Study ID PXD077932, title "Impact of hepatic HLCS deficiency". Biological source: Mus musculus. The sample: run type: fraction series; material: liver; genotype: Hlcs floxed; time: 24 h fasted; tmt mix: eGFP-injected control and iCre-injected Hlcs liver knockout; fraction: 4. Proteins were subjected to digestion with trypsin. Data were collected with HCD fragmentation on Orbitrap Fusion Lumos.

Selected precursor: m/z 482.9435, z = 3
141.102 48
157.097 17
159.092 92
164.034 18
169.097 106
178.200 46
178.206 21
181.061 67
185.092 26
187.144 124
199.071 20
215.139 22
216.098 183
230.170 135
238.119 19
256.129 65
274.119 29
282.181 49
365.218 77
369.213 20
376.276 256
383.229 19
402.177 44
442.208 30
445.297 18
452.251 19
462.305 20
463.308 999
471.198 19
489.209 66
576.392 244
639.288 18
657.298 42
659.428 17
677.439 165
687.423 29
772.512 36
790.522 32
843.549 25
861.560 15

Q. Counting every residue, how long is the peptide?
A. 11 amino acid residues.

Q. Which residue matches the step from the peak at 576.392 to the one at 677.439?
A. Subtraction gives 101.047, which matches the residue mass of threonine (T) (101.048).

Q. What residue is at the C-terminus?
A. Lysine [K].

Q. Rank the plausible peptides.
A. SQWSPALTISK[+229.1629]
Est. probability: 99%
Could also be: none close

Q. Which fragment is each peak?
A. 141.102 (internal-PA-CO), 157.097 (internal-SP-CO), 159.092 (imm(W)), 169.097 (internal-PA), 185.092 (internal-SP), 187.144 (internal-LT-CO), 199.071 (b2-NH3), 215.139 (internal-LT), 216.098 (b2), 230.170 (tag ion), 238.119 (internal-SPA-H2O), 256.129 (internal-SPA), 274.119 (internal-WS), 282.181 (internal-PAL), 369.213 (internal-SPAL), 376.276 (y1), 383.229 (internal-PALT), 402.177 (b3), 442.208 (internal-WSPA), 445.297 (y2-H2O), 463.308 (y2), 471.198 (b4-H2O), 489.209 (b4), 576.392 (y3), 639.288 (b6-H2O), 657.298 (b6), 659.428 (y4-H2O), 677.439 (y4), 772.512 (y5-H2O), 790.522 (y5), 843.549 (y6-H2O), 861.560 (y6)

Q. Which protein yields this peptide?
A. Ubiquitin-conjugating enzyme E2 D2 (Ube2d2, P62838), residues 91 to 101; number of other genes with the same peptide: 2.

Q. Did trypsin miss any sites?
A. Missed sites: 0.

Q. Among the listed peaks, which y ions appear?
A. y1, y2, y3, y4, y5 and y6.